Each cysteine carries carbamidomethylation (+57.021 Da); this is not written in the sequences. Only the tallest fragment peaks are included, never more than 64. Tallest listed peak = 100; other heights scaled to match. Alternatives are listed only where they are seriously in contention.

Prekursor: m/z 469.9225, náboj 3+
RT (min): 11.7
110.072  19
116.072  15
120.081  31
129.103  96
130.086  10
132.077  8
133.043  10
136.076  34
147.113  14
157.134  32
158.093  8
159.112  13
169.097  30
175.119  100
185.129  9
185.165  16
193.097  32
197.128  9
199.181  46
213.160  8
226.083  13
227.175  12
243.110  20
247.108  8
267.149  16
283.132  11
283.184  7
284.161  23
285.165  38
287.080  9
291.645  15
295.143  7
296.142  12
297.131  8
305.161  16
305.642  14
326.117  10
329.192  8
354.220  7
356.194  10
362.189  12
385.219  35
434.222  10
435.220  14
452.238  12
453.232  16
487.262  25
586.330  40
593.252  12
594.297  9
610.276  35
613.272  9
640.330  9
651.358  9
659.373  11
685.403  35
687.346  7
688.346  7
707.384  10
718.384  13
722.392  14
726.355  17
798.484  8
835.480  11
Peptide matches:
  KSCPHIVVGTPGR, probability 0.99
Modified residues: only the fixed ones; Formula: C60H102N20O17S; Theoretical neutral mass: 1406.7453 Da; Bonds covered: 7 of 12; Protein: RNA helicase (ddx39ab, Q803W0); Species: Danio rerio; Order not fixed by the main ion series: S2-H5, G9-T10, P11-G12
Ions assigned:
175.119  y_1
586.330  y_6
685.403  y_7
610.276  b_5
487.262  y_5
110.072  imm H
305.642  b_5²⁺
593.252  b_5-NH3
133.043  imm C(cam)
640.330  y_12²⁺
158.093  y_1-NH3
297.131  b_5-NH3²⁺
329.192  y_3
798.484  y_8

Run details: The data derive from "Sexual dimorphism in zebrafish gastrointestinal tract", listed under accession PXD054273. Species of origin: Danio rerio. The sample: material: gastrointestinal tract. For digestion, trypsin was used. Instrument: Q Exactive HF, HCD.